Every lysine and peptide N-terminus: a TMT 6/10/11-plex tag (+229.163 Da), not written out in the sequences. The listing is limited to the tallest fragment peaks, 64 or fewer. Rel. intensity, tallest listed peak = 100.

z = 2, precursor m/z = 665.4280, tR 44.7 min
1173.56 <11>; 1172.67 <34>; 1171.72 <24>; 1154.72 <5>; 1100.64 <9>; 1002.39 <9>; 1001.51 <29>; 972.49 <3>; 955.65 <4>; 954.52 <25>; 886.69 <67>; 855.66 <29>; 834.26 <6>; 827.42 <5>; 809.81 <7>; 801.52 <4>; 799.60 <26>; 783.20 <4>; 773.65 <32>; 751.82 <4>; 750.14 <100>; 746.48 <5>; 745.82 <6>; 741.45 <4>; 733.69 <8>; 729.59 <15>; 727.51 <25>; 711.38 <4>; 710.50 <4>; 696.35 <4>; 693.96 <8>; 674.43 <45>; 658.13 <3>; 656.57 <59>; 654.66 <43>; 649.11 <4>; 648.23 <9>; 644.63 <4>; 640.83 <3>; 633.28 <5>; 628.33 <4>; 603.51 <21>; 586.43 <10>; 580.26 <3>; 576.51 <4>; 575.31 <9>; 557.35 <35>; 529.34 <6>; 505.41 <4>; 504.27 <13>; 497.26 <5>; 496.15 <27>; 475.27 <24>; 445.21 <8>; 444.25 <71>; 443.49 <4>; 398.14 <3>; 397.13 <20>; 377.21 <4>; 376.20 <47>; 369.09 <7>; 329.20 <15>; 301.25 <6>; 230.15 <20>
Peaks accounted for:
301.25: a(1)
329.20: b(1)
376.20: y(1)
377.21: y(1) isotope
444.25: b(2)
445.21: b(2) isotope
475.27: y(2)
529.34: a(3)
557.35: b(3)
586.43: y(3)-NH3
603.51: y(3)
656.57: p-H2O²⁺
674.43: y(4)
727.51: b(5)
773.65: y(5)
855.66: b(6)
886.69: y(6)
954.52: b(7)
955.65: b(7) isotope
1001.51: y(7)
1002.39: y(7) isotope
Interpretation: VDLVAQVK 99%
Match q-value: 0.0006
From protein: Pericentrin (PCNT, O95613)
Protein positions: 2064-2071
Taxon: Homo sapiens
Residues whose order the peaks leave open: none

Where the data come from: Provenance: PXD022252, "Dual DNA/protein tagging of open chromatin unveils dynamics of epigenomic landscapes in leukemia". Sample species: Homo sapiens. The sample: material: nuclear lysate; extract: streptavidin enrichment of biotin-tagged chromatin proteins. Proteolysis was carried out with trypsin. Spectra were recorded on LTQ Orbitrap using CID fragmentation. Expect fragment mass errors of up to 0.5 m/z.